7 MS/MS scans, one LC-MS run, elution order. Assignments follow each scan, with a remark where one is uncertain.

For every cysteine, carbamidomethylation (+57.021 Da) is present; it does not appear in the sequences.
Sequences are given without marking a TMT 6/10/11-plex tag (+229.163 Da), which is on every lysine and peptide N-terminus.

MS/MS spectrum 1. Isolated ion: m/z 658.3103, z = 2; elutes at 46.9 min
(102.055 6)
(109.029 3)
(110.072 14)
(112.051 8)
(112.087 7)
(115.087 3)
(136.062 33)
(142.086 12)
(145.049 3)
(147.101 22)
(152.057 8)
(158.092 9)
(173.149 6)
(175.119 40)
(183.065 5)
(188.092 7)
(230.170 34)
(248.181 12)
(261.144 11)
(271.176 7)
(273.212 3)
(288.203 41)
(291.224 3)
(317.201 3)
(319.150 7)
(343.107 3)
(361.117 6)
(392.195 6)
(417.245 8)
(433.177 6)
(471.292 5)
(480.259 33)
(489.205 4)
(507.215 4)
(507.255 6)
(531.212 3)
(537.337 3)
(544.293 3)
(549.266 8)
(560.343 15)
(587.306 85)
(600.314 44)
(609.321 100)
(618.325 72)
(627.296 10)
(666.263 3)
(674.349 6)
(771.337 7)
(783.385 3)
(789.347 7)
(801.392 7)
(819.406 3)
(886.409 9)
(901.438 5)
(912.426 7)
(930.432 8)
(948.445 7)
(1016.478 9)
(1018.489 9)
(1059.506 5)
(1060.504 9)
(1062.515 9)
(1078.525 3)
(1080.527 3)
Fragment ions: 175.119 is y1 +R; 288.203 is y2 +L; 417.245 is y3 +E; 674.349 is y5 +QE; 317.201 is b1 +S; 158.092 is y1-NH3; 271.176 is y2-NH3; 901.438 is y8-H3PO4; 544.293 is b4-H3PO4; 801.392 is b6-H3PO4; 930.432 is b7-H3PO4; 609.321 is prec-H3PO4++; 102.055 is imm. E; 112.087 is imm. R-NH3; 230.170 is whole tag
Shortlist:
1. SGTS[+79.9663]QEELR 70%
2. SGT[+79.9663]SQEELR 30%
These differ only in where the modification sits.
Organism: Mus musculus

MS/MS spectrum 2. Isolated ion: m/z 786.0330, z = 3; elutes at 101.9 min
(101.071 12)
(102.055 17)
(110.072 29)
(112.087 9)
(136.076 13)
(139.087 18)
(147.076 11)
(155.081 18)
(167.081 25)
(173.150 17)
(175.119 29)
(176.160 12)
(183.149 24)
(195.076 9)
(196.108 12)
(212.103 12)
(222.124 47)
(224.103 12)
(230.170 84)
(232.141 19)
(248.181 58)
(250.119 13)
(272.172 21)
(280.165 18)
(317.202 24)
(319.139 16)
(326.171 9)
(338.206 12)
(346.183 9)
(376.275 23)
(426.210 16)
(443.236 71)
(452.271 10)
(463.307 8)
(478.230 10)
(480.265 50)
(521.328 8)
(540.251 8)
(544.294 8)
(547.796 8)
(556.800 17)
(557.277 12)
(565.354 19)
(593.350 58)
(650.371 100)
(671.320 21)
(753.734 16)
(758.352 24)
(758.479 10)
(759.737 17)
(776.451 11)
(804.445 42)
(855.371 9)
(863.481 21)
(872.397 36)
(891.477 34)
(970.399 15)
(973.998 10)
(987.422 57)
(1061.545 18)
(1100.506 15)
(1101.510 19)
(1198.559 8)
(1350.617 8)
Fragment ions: 175.119 is y1 +R; 232.141 is y2 +G; 346.183 is y3 +N; 443.236 is y4 +P; 222.124 is y4++; 557.277 is y5 +N; 671.320 is y6 +N; 758.352 is y7 +S; 872.397 is y8 +N; 987.422 is y9 +D; 1100.506 is y10 +L; 317.202 is b1 +S; 480.265 is b2 +Y; 593.350 is b3 +L; 650.371 is b4 +G; 804.445 is b6 +PG; 891.477 is b7 +S; 426.210 is y4-NH3; 540.251 is y5-NH3; 855.371 is y8-NH3; 970.399 is y9-NH3; 1061.545 is b9-H3PO4; 452.271 is a2; 565.354 is a3; 776.451 is a6; 863.481 is a7; 155.081 is int(GP); 212.103 is int(NP); 326.171 is int(PLD); 112.087 is imm. R-NH3; 136.076 is imm. Y; 230.170 is whole tag; 1101.510 is y10 isotope
Shortlist:
1. SYLGPGSTS[+79.9663]PLDNSNNPNGR 75%
2. SYLGPGST[+79.9663]SPLDNSNNPNGR 20%
These differ only in where the modification sits.
Organism: Mus musculus

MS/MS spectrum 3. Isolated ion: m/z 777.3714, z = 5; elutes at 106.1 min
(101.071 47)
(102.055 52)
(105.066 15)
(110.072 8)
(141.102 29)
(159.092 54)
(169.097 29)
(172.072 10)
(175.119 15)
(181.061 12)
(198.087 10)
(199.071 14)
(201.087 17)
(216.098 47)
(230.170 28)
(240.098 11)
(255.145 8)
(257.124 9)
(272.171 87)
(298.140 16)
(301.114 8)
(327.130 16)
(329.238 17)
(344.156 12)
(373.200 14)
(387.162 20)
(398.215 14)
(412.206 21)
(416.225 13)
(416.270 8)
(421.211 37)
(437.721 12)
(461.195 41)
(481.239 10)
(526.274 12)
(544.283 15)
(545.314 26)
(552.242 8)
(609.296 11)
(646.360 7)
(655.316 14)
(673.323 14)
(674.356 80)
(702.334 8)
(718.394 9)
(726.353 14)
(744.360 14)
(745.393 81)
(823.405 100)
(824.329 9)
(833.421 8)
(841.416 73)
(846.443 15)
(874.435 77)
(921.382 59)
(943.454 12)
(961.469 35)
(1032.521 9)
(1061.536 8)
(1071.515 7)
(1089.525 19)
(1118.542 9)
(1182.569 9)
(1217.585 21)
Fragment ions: 175.119 is y1 +R; 272.171 is y2 +P; 824.329 is y7; 921.382 is y8 +P; 461.195 is y8++; 726.353 is y18+++; 329.238 is b1 +V; 416.270 is b2 +S; 545.314 is b3 +E; 674.356 is b4 +E; 745.393 is b5 +A; 874.435 is b6 +E; 961.469 is b7 +S; 1089.525 is b8 +Q; 1217.585 is b9 +Q; 1032.521 is b14++; 1118.542 is b16++ +GD; 1182.569 is b17++ +Q; 255.145 is y2-NH3; 398.215 is y4-H3PO4; 526.274 is y5-H3PO4; 655.316 is y6-H3PO4; 823.405 is y8-H3PO4; 412.206 is y8-H3PO4++; 943.454 is b7-H2O; 1071.515 is b8-H2O; 646.360 is a4; 846.443 is a6; 1061.536 is a8; 141.102 is int(PA-CO); 169.097 is int(PA); 172.072 is int(NG); 198.087 is int(SQ-H2O); 201.087 is int(EA); 216.098 is int(SQ); 257.124 is int(QQ); 298.140 is int(PAE); 301.114 is int(GDQ); 344.156 is int(SQQ); 387.162 is int(SQNG); 101.071 is imm. Q; 102.055 is imm. E; 159.092 is imm. W; 230.170 is whole tag
Shortlist:
1. VSEEAESQQWDTSKGDQVSQNGLPAEQGS[+79.9663]PR 98%
Calculated mass: 3881.8111 Da; Organism: Mus musculus

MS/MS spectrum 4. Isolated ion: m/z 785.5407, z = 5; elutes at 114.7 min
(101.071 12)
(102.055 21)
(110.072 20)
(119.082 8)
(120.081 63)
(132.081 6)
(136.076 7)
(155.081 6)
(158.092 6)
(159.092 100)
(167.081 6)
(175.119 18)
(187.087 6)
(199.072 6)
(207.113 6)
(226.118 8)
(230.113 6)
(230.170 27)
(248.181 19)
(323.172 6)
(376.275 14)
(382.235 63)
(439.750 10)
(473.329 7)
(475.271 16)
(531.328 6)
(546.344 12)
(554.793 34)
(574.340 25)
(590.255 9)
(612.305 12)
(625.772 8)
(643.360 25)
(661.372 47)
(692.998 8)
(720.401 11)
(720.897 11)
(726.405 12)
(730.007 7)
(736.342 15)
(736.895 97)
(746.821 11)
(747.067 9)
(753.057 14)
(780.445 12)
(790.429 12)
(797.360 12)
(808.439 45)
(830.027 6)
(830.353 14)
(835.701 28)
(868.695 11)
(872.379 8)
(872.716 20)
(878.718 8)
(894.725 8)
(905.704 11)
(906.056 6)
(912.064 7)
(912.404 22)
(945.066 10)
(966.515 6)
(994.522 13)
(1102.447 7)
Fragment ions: 175.119 is y1 +R; 382.235 is y5++; 439.750 is y6++ +D; 554.793 is y8++ +TE; 612.305 is y9++ +D; 475.271 is b3 +STG; 574.340 is b4 +V; 661.372 is b5 +S; 808.439 is b6 +F; 994.522 is b7 +W; 158.092 is y1-NH3; 643.360 is b5-H2O; 790.429 is b6-H2O; 546.344 is a4; 780.445 is a6; 230.113 is int(TQ); 101.071 is imm. Q; 102.055 is imm. E; 120.081 is imm. F; 159.092 is imm. W; 230.170 is whole tag
Shortlist:
1. STGVSFWTQDS[+79.9663]DENEQERQS[+79.9663]DTEDGSSKR 40%
2. STGVSFWT[+79.9663]QDS[+79.9663]DENEQERQSDTEDGSSKR 25%
3. STGVSFWT[+79.9663]QDSDENEQERQS[+79.9663]DTEDGSSKR 20%
These differ only in where the modification sits.
Organism: Mus musculus

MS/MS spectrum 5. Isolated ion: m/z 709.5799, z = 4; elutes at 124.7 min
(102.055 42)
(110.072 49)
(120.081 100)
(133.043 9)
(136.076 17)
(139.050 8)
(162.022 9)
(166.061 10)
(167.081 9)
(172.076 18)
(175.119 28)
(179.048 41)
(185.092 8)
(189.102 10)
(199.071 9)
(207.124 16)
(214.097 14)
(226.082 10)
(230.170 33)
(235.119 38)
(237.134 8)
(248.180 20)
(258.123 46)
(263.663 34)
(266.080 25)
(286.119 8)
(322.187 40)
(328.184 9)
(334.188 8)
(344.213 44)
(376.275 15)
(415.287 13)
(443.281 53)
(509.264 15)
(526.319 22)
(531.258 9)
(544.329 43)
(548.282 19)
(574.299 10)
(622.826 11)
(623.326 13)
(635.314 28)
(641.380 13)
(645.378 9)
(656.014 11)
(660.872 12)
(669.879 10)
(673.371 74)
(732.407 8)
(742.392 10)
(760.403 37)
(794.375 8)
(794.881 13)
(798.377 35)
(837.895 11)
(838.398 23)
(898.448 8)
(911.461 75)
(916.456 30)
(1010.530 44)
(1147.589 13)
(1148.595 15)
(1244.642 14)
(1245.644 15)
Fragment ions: 175.119 is y1 +R; 322.187 is y2 +F; 548.282 is y4 +PE; 635.314 is y5 +S; 798.377 is y6 +Y; 911.461 is y7 +L; 1010.530 is y8 +V; 1147.589 is y9 +H; 574.299 is y9++; 1244.642 is y10 +P; 622.826 is y10++; 794.375 is y14++; 837.895 is y15++ +S; 344.213 is b1 +N; 443.281 is b2 +V; 544.329 is b3 +T; 673.371 is b4 +E; 760.403 is b5 +S; 531.258 is y4-NH3; 526.319 is b3-H2O; 742.392 is b5-H2O; 916.456 is b7-H3PO4; 415.287 is a2; 645.378 is a4; 732.407 is a5; 167.081 is int(SP-H2O); 185.092 is int(SP); 207.124 is int(PH-CO); 235.119 is int(PH); 237.134 is int(HV); 334.188 is int(PHV); 102.055 is imm. E; 110.072 is imm. H; 120.081 is imm. F; 136.076 is imm. Y; 230.170 is whole tag; 623.326 is y10++ isotope; 794.881 is y14++ isotope; 1148.595 is y9 isotope; 1245.644 is y10 isotope
Shortlist:
1. NVTESSS[+79.9663]FSGGDNPHVLYSPEFR 55%
2. NVTESS[+79.9663]SFSGGDNPHVLYSPEFR 25%
3. NVTESSSFS[+79.9663]GGDNPHVLYSPEFR 10%
These differ only in where the modification sits.
Organism: Mus musculus

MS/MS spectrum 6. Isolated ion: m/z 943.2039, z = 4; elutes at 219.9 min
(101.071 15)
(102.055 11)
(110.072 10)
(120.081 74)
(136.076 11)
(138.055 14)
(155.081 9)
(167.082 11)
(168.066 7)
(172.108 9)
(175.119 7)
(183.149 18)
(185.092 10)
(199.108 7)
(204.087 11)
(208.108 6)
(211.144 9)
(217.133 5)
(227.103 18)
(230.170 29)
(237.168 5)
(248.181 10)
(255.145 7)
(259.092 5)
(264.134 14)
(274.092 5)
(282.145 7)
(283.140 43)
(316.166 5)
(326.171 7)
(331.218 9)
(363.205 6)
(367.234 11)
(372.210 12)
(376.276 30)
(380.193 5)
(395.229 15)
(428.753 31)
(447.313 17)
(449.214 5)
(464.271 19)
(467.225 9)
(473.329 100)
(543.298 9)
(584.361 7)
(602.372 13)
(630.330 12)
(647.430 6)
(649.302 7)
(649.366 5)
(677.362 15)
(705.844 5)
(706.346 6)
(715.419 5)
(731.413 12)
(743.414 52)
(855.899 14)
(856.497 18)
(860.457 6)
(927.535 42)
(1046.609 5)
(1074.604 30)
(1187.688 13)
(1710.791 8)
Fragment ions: 376.276 is y1 +K; 473.329 is y2 +P; 237.168 is y2++; 602.372 is y3 +E; 731.413 is y4 +E; 860.457 is y5 +E; 331.218 is b1 +T; 543.298 is b3 +PD; 630.330 is b4 +S; 743.414 is b5 +L; 856.497 is b6 +I; 927.535 is b7 +A; 1074.604 is b8 +F; 1187.688 is b9 +I; 584.361 is y3-H2O; 715.419 is a5; 1046.609 is a8; 155.081 is int(PG); 183.149 is int(IP-CO); 199.108 is int(PE-CO); 211.144 is int(IP); 227.103 is int(PE); 259.092 is int(EE); 283.140 is int(PGQ); 326.171 is int(PEV); 380.193 is int(PGQP); 101.071 is imm. Q; 102.055 is imm. E; 120.081 is imm. F; 230.170 is whole tag
Shortlist:
1. TPDSLIAFIPGQPS[+79.9663]PIPEVS[+79.9663]EESEEEEPK 50%
2. TPDSLIAFIPGQPS[+79.9663]PIPEVSEES[+79.9663]EEEEPK 30%
3. TPDSLIAFIPGQPSPIPEVS[+79.9663]EES[+79.9663]EEEEPK 10%
These differ only in where the modification sits.
Organism: Mus musculus

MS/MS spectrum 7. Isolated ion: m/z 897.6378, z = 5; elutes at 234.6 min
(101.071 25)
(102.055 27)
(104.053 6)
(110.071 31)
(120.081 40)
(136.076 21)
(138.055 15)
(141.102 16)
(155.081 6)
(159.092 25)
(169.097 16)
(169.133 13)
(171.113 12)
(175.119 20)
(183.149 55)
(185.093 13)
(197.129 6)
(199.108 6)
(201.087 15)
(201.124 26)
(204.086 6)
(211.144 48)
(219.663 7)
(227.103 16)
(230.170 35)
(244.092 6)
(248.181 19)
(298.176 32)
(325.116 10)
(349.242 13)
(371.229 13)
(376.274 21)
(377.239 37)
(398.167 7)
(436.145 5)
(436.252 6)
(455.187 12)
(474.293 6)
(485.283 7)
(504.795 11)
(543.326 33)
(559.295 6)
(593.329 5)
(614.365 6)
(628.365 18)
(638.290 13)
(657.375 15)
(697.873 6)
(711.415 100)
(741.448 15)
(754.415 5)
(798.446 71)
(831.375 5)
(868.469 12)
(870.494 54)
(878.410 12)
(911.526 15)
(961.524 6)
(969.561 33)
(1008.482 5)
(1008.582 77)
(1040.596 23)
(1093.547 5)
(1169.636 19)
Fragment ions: 175.119 is y1 +R; 543.326 is y5; 614.365 is y6 +A; 711.415 is y7 +P; 798.446 is y8 +S; 911.526 is y9 +L; 1008.582 is y10 +P; 504.795 is y10++; 377.239 is b1 +F; 474.293 is b2 +P; 628.365 is b4 +PG; 741.448 is b5 +L; 870.494 is b6 +E; 969.561 is b7 +V; 1040.596 is b8 +A; 1169.636 is b9 +E; 349.242 is a1; 141.102 is int(PA-CO); 155.081 is int(PG); 169.097 is int(PA); 171.113 is int(GL); 183.149 is int(PL-CO); 185.093 is int(SP); 199.108 is int(EP-CO); 201.087 is int(AE); 201.124 is int(SL); 211.144 is int(PL); 227.103 is int(EP); 244.092 is int(NE); 298.176 is int(PLS); 398.167 is int(PGNE); 593.329 is int(PPGLEV); 101.071 is imm. Q; 102.055 is imm. E; 110.071 is imm. H; 120.081 is imm. F; 159.092 is imm. W; 230.170 is whole tag
Shortlist:
1. FPPGLEVAEQS[+79.9663]SGELGPGNEPAAHSLWDLT[+79.9663]PLSPAPLASR 25%
2. FPPGLEVAEQSS[+79.9663]GELGPGNEPAAHSLWDLT[+79.9663]PLSPAPLASR 25%
3. FPPGLEVAEQSSGELGPGNEPAAHS[+79.9663]LWDLT[+79.9663]PLSPAPLASR 20%
4. FPPGLEVAEQS[+79.9663]SGELGPGNEPAAHS[+79.9663]LWDLTPLSPAPLASR 5%
These differ only in where the modification sits.

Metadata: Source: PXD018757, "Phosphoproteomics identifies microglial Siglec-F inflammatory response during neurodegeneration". The sample material stems from Mus musculus. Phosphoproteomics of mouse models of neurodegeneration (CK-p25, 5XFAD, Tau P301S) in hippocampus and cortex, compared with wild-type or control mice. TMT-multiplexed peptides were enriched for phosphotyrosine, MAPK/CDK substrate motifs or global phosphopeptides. Sample conditions: method: TMT labelled, phosphopeptide enrichment, LC-MS/MS. The peptides come from proteins digested with trypsin. Spectra were acquired by HCD fragmentation.